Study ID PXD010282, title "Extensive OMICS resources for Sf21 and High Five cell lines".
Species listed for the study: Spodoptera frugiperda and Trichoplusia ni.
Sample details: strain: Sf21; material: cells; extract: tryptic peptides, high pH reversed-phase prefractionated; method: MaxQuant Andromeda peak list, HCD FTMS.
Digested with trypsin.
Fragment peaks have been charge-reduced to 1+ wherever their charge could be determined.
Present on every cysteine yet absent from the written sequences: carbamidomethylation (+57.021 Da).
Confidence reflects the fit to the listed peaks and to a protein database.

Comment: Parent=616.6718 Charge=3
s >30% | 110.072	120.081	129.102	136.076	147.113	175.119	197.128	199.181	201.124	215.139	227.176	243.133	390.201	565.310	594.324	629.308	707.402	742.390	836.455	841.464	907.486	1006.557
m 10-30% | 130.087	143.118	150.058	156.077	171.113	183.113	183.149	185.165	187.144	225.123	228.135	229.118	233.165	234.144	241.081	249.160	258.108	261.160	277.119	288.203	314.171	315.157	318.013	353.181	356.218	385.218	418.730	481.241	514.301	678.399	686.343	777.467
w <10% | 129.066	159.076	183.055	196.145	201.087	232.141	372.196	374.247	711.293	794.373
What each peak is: 147.113 -> y1 | 385.218 -> y3 | 629.308 -> y5 | 315.157 -> y5^2+ | 742.390 -> y6 | 841.464 -> y7 | 225.123 -> b2 | 353.181 -> b3 | 129.102 -> y1-H2O | 130.087 -> y1-NH3 | 565.310 -> y5-CH4SO | 777.467 -> y7-CH4SO | 197.128 -> a2 | 314.171 -> int. IEA | 356.218 -> int. ELI | 110.072 -> immonium H
First choice: (pyro)-QIQELIEAVVLPM(ox)THK, 0.90
Mods: cyclisation to pyroglutamate on the N-terminus and oxidation on M13; Calculated monoisotopic mass: 1846.9863 Da; Error: +3.9 ppm; Backbone bonds with an ion: 7 of 15; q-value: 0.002; Neutral mass: 1846.994 Da